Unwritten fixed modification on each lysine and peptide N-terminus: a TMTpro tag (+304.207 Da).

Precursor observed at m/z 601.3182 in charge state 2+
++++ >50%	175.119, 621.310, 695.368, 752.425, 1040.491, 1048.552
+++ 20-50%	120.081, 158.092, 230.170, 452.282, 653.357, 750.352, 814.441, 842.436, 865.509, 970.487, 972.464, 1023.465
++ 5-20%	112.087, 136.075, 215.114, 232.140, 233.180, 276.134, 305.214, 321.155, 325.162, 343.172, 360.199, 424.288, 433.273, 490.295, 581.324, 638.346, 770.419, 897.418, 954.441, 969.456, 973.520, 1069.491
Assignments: 175.119 -> y1, 232.140 -> y2, 360.199 -> y3, 621.310 -> y6, 750.352 -> y7, 452.282 -> b1, 581.324 -> b2, 638.346 -> b3, 695.368 -> b4, 842.436 -> b5, 970.487 -> b6, 158.092 -> y1-NH3, 215.114 -> y2-NH3, 343.172 -> y3-NH3, 424.288 -> a1, 814.441 -> a5, 276.134 -> int FQ, 112.087 -> imm(R-NH3), 120.081 -> imm(F), 305.214 -> intact tag
ID: FEGGFQGR
Confidence: 99%
Modified residues: only the fixed ones
Theoretical neutral mass: 1200.6212 Da
Mass error: +0.5 ppm
Share of listed intensity explained: 53%
Backbone bonds with an ion: 7 of 7
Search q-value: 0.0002
Organism: Mus musculus
Residues the ladder does not order: none

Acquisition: The analysed material came from Mus musculus. Sample conditions: strain: C57BL/6J; genotype: wild type; mixed in run: ages 6, 15, 24 and 30 months. Protease for the digest: trypsin. Analysis was carried out on Orbitrap Fusion Lumos.